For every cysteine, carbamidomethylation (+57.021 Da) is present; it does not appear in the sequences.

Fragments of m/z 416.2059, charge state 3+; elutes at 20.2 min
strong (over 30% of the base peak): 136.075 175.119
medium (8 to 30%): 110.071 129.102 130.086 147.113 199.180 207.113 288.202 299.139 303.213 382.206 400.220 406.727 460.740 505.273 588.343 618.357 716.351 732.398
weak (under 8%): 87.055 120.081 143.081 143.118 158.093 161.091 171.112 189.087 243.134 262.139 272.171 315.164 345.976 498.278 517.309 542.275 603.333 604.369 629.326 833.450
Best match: YYSTNLSDKR
Posterior probability: 0.99
Calculated monoisotopic mass: 1245.5990 Da | Precursor error: -2.5 ppm | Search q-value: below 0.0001 | Precursor neutral mass: 1245.596 Da | Order not shown by the fragments: S7-D8
Explained peaks: {"Imm-Y": 136.075, "y1": 175.119, "y2": 303.213, "a2": 299.139, "y8++": 460.740, "y4": 505.273, "y6": 732.398, "y5": 618.357, "internal NLS": 315.164, "y9++": 542.275, "Imm-N": 87.055, "y1-NH3": 158.093, "internal ST-CO": 161.091, "internal ST": 189.087, "y7": 833.450}

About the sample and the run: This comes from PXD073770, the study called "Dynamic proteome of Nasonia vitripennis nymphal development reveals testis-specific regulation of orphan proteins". Source species: Nasonia vitripennis. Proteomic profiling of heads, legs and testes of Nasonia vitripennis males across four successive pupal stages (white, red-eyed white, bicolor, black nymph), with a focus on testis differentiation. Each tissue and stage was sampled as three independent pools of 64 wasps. Proteins were cut into peptides with trypsin. The spectra were recorded on Q Exactive HF.